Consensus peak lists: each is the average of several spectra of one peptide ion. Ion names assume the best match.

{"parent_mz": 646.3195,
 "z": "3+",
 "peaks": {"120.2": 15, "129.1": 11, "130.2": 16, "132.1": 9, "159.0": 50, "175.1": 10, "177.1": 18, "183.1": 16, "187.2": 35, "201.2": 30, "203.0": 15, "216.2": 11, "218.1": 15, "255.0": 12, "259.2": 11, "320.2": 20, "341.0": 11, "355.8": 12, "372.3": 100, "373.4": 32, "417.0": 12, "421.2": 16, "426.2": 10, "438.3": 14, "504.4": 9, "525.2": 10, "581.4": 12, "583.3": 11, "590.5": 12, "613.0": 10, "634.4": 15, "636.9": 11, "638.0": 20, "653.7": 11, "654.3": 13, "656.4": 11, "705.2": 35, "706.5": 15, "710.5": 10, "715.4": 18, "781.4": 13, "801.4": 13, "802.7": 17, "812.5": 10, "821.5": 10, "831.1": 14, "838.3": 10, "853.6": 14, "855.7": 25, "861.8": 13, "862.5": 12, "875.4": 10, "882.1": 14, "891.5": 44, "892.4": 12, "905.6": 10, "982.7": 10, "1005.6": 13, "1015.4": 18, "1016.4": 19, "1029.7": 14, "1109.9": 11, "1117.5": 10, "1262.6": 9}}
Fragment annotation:
m/z 218.1: y2
m/z 372.3: y4
m/z 705.2: y7
m/z 891.5: y8
m/z 1117.5: y10
m/z 320.2: b3
m/z 201.2: y2-NH3
m/z 177.1: a2
m/z 634.4: y6 or b6
m/z 120.2: immonium F
m/z 159.0: immonium W
m/z 373.4: y4 M+1
m/z 892.4: y8 M+1
Candidate peptides:
1. GFDVNTGELLWAFDPGAK	very likely
Formula: C90H129N21O27 | Theoretical neutral mass: 1935.9367 Da | Explained intensity: 37% | Cleavages seen: 6 of 17 | Protein: Quinoprotein glucose dehydrogenase (gcd, P15877)

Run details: Origin (species): Escherichia coli. Fragmentation by HCD. Fragment m/z values are accurate only to about 0.5.